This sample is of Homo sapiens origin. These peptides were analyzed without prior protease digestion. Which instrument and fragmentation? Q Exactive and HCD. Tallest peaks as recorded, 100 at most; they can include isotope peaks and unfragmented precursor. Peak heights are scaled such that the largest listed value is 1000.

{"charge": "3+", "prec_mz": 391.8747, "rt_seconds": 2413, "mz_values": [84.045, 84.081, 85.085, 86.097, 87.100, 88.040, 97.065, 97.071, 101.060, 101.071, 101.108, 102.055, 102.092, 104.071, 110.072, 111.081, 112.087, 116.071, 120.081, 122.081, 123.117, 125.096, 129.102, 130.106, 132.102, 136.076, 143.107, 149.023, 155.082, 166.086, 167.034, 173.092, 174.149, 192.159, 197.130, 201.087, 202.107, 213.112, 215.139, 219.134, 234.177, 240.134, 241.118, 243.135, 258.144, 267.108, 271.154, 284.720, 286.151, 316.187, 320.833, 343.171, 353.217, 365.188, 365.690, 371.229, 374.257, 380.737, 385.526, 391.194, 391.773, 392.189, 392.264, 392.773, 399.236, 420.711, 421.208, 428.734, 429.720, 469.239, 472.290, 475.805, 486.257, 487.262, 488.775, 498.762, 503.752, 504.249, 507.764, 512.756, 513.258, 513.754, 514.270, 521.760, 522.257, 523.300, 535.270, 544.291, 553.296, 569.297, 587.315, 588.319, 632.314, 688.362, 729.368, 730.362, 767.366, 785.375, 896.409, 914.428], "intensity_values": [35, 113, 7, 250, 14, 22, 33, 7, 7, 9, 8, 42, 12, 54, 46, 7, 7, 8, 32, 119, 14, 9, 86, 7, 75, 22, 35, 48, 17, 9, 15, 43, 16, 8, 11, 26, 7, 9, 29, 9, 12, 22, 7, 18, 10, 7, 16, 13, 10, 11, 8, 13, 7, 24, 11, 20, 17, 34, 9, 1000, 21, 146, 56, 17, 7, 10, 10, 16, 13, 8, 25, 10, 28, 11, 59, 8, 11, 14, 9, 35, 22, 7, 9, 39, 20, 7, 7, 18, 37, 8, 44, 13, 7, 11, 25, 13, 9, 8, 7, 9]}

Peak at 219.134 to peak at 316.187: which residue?
The gap equals 97.053 and corresponds to proline (P), which has a residue mass of 97.053.

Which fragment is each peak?
132.102 is y1 +L | 219.134 is y2 +S | 316.187 is y3 +P | 472.290 is y4 +R | 688.362 is y6 +TD | 258.144 is b2 +KE | 371.229 is b3 +L | 486.257 is b4 +D | 429.720 is b7++ +TDR | 521.760 is b9++ +PS | 785.375 is y7-H2O | 240.134 is b2-H2O | 241.118 is b2-NH3 | 353.217 is b3-H2O | 569.297 is b5-H2O | 420.711 is b7-H2O++ | 512.756 is b9-H2O++ | 101.108 is a1 | 84.045 is immonium E-H2O | 84.081 is immonium K-NH3 | 86.097 is immonium L/I | 88.040 is immonium D | 102.055 is immonium E | 112.087 is immonium R-NH3 | 85.085 is immonium K-NH3 isotope | 87.100 is immonium L/I isotope | 487.262 is b4 isotope | 513.258 is b9-H2O++ isotope | 522.257 is b9++ isotope

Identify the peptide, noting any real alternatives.
KELDTDRPSL
Est. probability: 0.99
Not ruled out: none found

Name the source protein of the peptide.
Eukaryotic translation initiation factor 4E transporter (EIF4ENIF1, Q9NRA8), residues 85 to 94.

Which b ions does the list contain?
b2, b3, b4, b7 and b9.

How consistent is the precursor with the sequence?
With a calculated m/z of 391.8752, the error comes to -1.2 ppm.